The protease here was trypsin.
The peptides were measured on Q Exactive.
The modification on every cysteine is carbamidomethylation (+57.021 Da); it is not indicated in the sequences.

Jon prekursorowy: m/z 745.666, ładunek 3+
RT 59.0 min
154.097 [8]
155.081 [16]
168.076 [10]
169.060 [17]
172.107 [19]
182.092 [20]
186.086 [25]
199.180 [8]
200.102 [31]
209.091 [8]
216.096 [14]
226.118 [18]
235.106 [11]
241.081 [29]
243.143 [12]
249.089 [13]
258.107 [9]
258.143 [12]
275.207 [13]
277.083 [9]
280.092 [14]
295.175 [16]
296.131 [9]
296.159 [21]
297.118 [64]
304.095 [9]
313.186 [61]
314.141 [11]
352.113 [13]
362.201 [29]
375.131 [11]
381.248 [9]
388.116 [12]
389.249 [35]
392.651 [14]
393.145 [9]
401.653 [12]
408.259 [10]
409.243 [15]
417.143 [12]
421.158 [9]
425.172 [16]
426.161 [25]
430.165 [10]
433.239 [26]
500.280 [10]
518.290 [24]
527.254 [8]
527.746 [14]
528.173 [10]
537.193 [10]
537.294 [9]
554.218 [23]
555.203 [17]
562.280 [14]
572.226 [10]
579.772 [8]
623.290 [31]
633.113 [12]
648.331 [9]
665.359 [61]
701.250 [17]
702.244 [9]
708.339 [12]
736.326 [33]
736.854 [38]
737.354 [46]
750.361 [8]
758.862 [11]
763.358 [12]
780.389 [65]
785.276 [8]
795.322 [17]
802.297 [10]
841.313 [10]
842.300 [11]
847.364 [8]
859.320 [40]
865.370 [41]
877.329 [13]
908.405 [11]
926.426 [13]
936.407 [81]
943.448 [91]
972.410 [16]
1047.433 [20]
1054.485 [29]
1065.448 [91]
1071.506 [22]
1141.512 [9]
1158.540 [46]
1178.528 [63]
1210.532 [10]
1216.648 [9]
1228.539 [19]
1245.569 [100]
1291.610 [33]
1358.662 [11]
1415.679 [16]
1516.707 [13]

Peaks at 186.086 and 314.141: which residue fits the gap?
Observed 128.055, residue mass 128.059, matched to glutamine (Q).

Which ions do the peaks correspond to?
y2 = 275.21, y3 = 389.25, y4 = 518.29, y5 = 665.36, y6 = 780.39, y7 = 943.45, y8 = 1071.51, y9 = 1158.54, y9²⁺ = 579.77, y10 = 1245.57, y10²⁺ = 623.29, y11 = 1358.66, y12 = 1415.68, y12²⁺ = 708.34, y13 = 1516.71, y13²⁺ = 758.86, b2 = 186.09, b3 = 314.14, b5 = 572.23, b8 = 877.33, y4-H2O = 500.28, y5-NH3 = 648.33, y6-NH3 = 763.36, y7-NH3 = 926.43, y8-NH3 = 1054.49, y8-H2O²⁺ = 527.25, y8-NH3²⁺ = 527.75, y9-NH3 = 1141.51, y10-NH3 = 1228.54, y13-NH3²⁺ = 750.36, b2-H2O = 168.08, b2-NH3 = 169.06, b3-H2O = 296.13, b3-NH3 = 297.12, b4-H2O = 425.17, b4-NH3 = 426.16, b5-H2O = 554.22, b5-NH3 = 555.20, b6-H2O = 701.25, b6-NH3 = 702.24, b7-H2O = 802.30, b8-H2O = 859.32, b9-H2O = 972.41, int. SQ = 216.10, int. NK = 243.14, int. M(+15.99)T = 249.09, int. QE = 258.11, int. GIS = 258.14, int. EM(+15.99) = 277.08

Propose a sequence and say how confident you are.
{"QGQEEM(+15.99)TGISSQYDFENKK": "99%"}

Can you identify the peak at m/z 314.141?
m/z 314.141 corresponds to b3, i.e. the first 3 residues (QGQ), charge 1+.